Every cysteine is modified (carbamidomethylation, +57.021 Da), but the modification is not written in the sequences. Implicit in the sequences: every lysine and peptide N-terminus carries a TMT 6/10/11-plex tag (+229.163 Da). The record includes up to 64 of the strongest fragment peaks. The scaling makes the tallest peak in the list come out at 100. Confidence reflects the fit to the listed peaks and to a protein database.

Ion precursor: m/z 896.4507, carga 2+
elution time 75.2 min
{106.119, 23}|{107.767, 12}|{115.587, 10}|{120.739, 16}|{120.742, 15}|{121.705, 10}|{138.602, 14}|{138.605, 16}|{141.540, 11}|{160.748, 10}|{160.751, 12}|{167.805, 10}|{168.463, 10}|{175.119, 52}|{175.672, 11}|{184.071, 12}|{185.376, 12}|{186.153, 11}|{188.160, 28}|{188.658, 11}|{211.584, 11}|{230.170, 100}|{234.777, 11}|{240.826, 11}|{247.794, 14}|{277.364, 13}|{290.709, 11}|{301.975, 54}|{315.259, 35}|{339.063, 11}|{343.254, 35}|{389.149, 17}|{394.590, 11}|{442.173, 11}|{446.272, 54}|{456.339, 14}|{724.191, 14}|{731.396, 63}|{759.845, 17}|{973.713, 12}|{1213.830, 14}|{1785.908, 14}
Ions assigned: {"175.119": "y1", "446.272": "y4", "343.254": "b1", "456.339": "b2", "731.396": "b4", "315.259": "a1", "389.149": "internal LCD", "230.170": "whole tag"}
Hits: {"ILCDVPCSGDGTLR": "strong"}
Formula: C71[13C]4H127N20[15N]O25S2
Calculated monoisotopic mass: 1790.8858 Da
Share of listed intensity explained: 44%
Bonds covered: 5 of 13
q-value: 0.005
Protein: tRNA (cytosine(34)-C(5))-methyltransferase (Nsun2, Q9W4M9)
Position in protein: 267-280
Precursor neutral mass: 1790.887 Da
Stretches of unproven order: C3-D4, V5-D10, G11-L13

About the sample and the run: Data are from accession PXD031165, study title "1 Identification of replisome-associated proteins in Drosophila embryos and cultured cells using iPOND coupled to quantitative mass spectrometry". organism=Drosophila melanogaster. The sample: material: whole embryos; time: 3-5 h after egg laying (post-MZT); extract: iPOND streptavidin pull-down of EdU-labelled nascent chromatin; multiplexed conditions: EdU pulse and thymidine chase replicates. Cleaved with trypsin. Fragmentation was carried out by HCD.